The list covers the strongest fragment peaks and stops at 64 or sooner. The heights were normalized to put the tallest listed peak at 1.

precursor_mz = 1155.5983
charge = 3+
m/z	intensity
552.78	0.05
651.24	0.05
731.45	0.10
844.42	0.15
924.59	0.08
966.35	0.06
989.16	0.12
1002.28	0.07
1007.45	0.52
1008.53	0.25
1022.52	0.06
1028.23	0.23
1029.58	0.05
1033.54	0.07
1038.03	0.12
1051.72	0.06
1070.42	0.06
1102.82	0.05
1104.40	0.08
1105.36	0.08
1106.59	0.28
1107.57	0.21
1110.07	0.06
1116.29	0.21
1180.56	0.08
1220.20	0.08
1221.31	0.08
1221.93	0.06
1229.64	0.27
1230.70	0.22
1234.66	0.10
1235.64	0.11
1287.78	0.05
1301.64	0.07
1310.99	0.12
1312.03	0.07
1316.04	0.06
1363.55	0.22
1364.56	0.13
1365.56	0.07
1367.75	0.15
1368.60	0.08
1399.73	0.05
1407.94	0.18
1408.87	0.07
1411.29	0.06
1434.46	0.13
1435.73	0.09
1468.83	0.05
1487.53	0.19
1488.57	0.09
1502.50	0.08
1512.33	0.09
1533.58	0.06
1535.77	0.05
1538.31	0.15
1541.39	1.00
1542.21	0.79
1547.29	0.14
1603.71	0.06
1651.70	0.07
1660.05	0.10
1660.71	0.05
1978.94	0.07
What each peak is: 731.45 y(7); 844.42 y(8); 1007.45 y(9); 1106.59 y(10); 1234.66 y(11); 1363.55 y(12); 1434.46 y(13); 1535.77 y(14); 1407.94 y(27)^2+; 1541.39 y(30)^2+; 651.24 b(8); 1301.64 b(15); 1487.53 b(17); 1051.72 b(23)^2+; 1116.29 b(24)^2+; 1229.64 b(26)^2+; 1310.99 b(27)^2+; 1367.75 b(28)^2+; 1411.29 b(29)^2+; 1660.05 b(34)^2+; 1502.50 b(31)-H2O^2+ or b(31)-NH3^2+; 1008.53 y(9) 13C; 1107.57 y(10) 13C; 1364.56 y(12) 13C; 1488.57 b(17) 13C
Possible identities:
* LGGGVPGLGQGPSHSDAPVMDTAEQVYISSLALLK: 0.90
Modifications: none | Calculated monoisotopic mass: 3463.7657 Da | Precursor mass error: +2.1 ppm | Explained intensity: 55% | Bonds covered: 14 of 34 | Measured neutral mass: 3463.773 Da | Order taken from the database: L1-V5, P6-L8, G9-S15, D16-A17, P18-D21, S30-L34

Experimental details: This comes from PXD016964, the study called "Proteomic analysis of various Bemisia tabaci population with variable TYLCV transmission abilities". Source organism: Bemisia tabaci. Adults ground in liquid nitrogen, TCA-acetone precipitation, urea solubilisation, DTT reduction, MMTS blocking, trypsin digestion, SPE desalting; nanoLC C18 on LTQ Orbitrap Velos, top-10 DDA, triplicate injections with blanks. Proteins were proteolysed with trypsin. For these measurements the instrument was LTQ Orbitrap Velos. Fragments were measured at unit resolution, so match them within 0.5 m/z.